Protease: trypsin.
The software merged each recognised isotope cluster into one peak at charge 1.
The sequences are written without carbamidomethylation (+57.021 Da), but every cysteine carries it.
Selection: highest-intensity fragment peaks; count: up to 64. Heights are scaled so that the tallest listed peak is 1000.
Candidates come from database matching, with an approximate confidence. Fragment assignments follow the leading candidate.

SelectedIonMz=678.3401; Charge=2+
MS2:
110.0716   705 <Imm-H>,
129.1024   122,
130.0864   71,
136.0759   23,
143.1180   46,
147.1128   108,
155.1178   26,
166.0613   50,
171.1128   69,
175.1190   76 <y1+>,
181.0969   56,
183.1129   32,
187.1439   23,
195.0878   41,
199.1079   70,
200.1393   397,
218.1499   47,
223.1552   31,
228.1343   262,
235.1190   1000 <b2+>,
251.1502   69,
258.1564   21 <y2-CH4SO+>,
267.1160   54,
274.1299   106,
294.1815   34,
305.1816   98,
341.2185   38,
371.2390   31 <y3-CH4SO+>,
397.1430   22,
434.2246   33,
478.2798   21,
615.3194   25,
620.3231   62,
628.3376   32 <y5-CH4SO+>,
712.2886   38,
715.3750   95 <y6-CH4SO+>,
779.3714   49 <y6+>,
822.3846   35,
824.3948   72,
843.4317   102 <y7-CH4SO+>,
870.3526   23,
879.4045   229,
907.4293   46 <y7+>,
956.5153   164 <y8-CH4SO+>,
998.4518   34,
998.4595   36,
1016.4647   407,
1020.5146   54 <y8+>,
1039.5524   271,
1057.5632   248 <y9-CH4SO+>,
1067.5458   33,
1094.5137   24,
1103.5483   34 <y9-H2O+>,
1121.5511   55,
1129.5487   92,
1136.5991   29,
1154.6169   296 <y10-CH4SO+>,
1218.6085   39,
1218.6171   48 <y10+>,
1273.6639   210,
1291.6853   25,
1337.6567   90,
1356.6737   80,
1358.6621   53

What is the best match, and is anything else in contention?
1) HPTLQSQEIM[Oxidation]R | 0.99

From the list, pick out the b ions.
b2.

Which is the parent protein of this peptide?
(E3-independent) E2 ubiquitin-conjugating enzyme (LOC113508721, A0A7E5X590, Trichoplusia ni), residues 770 to 780.

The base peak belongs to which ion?
Ion: b2+. m/z: 235.1190. Corresponds to the first 2 residues (HP), charge 1+.

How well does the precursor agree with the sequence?
The m/z should be 678.3404 in theory, so the error is -0.5 ppm.